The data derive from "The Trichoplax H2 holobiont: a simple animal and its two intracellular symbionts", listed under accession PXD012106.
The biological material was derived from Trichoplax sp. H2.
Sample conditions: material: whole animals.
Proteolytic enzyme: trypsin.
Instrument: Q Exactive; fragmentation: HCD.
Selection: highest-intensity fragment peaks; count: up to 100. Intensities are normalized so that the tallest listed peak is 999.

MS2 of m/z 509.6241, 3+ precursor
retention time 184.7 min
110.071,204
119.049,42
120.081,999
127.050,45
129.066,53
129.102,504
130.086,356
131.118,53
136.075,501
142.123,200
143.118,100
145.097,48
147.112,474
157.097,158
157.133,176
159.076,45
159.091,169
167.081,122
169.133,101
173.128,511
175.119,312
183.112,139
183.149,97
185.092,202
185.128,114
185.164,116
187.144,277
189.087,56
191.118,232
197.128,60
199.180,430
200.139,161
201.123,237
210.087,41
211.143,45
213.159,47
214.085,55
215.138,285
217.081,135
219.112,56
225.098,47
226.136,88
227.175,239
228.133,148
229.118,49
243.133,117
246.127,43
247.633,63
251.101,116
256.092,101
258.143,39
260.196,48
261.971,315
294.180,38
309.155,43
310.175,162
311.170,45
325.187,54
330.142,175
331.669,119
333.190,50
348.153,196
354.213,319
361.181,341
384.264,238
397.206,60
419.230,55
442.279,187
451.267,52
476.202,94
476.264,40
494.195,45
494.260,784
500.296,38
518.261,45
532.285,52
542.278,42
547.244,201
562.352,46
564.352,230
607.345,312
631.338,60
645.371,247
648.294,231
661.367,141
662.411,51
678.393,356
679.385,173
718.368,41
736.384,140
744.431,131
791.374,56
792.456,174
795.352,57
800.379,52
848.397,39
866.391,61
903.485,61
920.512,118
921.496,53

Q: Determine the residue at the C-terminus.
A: Lysine [K].

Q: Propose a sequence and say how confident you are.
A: KGPAPLNLEIPSYK
Reliability: 0.99

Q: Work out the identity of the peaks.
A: 129.102 is y1-H2O, 130.086 is y1-NH3, 136.075 is imm Y, 147.112 is y1, 226.136 is b5^2, 247.633 is y4^2, 310.175 is y2, 325.187 is int(PLN), 330.142 is int(PSY-H2O), 348.153 is int(PSY), 354.213 is b4, 397.206 is y3, 451.267 is b5, 494.260 is y4, 564.352 is b6, 607.345 is y5, 661.367 is b7-NH3, 678.393 is b7, 718.368 is y6-H2O, 736.384 is y6, 903.485 is b9-NH3, 920.512 is b9